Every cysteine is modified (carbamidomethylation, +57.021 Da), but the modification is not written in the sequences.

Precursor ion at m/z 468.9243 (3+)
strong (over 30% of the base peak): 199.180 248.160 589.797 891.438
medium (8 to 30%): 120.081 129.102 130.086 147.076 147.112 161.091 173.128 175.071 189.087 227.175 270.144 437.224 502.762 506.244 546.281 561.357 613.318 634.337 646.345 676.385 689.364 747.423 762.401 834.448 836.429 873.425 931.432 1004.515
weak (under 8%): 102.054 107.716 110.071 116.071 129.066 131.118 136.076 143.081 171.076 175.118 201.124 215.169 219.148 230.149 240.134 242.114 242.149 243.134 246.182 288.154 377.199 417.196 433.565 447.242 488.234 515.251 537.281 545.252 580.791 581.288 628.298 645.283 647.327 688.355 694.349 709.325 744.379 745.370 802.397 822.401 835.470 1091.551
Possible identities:
* IISSIEQKEETK (99%)
Calculated monoisotopic mass: 1403.7508 Da; Mass error: +0.2 ppm; Matched intensity: 72%; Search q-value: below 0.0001; Protein's organism: Nasonia vitripennis; Order not fixed by the main ion series: none
Peak annotations: 199.180 = a2, 589.797 = y10^2, 891.438 = y7, 248.160 = y2, 270.144 = internal ISS-H2O, 129.102 = y1-H2O, 147.112 = y1, 227.175 = b2, 502.762 = y8^2, 173.128 = internal IS-CO, 762.401 = y6, 646.345 = y11^2, 130.086 = y1-NH3, 546.281 = y9^2, 506.244 = y4, 634.337 = y5, 873.425 = y7-H2O, 1004.515 = y8, 175.071 = internal SS, 147.076 = internal SS-CO, 437.224 = y7-H2O^2, 201.124 = internal IS, 745.370 = y6-NH3, 581.288 = y10-NH3^2, 417.196 = internal SSIE, 580.791 = y10-H2O^2, 288.154 = internal ISS, 1091.551 = y9, 230.149 = y2-H2O, 243.134 = internal IE, 488.234 = y4-H2O, 377.199 = y3, 116.071 = y2-NH3^2, 744.379 = y6-H2O, 537.281 = y9-H2O^2, 102.054 = imm E
Probably mixed in: TSADTTLVK/2 at m/z 468.26, with 189.087 = b2, 246.182 = y2, 561.357 = y5, 676.385 = y6, 747.423 = y7, 834.448 = y8

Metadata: Origin (species): Nasonia vitripennis. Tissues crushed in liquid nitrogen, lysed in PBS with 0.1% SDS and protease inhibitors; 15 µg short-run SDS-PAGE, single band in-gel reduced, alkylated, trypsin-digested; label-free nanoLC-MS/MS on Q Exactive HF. For digestion, trypsin was used. The instrument in this experiment was Q Exactive HF.